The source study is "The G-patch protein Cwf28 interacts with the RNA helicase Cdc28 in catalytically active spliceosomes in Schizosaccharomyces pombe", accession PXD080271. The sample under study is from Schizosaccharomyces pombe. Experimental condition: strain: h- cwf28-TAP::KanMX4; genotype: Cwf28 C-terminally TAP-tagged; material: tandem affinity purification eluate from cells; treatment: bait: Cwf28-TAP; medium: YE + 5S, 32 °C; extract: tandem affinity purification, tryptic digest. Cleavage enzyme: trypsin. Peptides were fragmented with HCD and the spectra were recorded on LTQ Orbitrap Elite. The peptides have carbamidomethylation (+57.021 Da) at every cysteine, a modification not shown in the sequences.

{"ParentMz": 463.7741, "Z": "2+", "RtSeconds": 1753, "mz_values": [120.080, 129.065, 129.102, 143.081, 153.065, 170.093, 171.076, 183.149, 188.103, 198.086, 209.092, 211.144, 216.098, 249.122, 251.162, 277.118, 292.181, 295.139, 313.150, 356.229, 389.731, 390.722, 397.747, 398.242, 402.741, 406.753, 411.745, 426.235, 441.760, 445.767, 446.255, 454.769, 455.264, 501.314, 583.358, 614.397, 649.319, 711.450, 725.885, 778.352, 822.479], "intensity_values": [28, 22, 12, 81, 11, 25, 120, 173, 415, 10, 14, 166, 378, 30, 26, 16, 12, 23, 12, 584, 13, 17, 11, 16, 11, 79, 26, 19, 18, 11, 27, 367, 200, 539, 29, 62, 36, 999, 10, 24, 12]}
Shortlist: {"NTPIPTRK": "99%"}
Modifications: none
Calculated mass: 925.5345 Da
Cleavages seen: 5 of 7
From protein: Endoplasmic reticulum chaperone BiP (bip1, P36604)
Protein positions: 444-451
Precursor neutral mass: 925.534 Da
Residues the ladder does not order: P5-R7
Fragment ions:
129.10  y1-H2O
183.15  int PI-CO
188.10  a2
198.09  b2-H2O
211.14  int PI
216.10  b2
251.16  y4++
295.14  b3-H2O
313.15  b3
356.23  y6++
390.72  b7++
397.75  y7-H2O++
398.24  y7-NH3++
406.75  y7++
426.24  b4
454.77  precursor-H2O++
455.26  precursor-NH3++
501.31  y4
614.40  y5
711.45  y6